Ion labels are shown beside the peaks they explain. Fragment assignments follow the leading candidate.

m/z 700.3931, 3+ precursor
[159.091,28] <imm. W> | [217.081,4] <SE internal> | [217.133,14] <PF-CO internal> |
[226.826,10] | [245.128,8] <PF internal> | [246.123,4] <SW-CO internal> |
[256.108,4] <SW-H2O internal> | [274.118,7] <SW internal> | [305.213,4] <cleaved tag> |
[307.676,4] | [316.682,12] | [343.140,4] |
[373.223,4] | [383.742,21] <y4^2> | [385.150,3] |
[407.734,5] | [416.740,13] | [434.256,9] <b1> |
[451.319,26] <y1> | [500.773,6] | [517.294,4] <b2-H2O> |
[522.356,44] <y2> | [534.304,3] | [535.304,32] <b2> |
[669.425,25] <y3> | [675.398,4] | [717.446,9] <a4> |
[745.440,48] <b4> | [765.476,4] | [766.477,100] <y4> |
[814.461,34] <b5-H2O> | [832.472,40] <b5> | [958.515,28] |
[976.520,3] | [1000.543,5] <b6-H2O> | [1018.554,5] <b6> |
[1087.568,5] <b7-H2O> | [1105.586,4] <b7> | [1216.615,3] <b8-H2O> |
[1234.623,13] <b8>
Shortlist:
- [+304.2071]-ETPISWSEVPFAK[+304.2071] | 99%
Cleavages seen: 11 of 12
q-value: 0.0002
Source protein: FecR protein domain-containing protein (Bd2405, Q6MKI5)
Location: 537-549
Taxon: Bdellovibrio bacteriovorus
Measured neutral mass: 2098.157 Da

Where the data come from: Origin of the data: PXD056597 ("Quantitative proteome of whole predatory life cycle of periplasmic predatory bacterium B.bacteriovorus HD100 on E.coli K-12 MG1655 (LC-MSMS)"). The analysed material came from Bdellovibrio bacteriovorus HD100. The sample: strain: HD100 and K-12 MG1655; material: cell pellet; genotype: wild type; medium: Ca/HEPES buffer. The proteins were cleaved with trypsin. Source instrument: Orbitrap Fusion Lumos.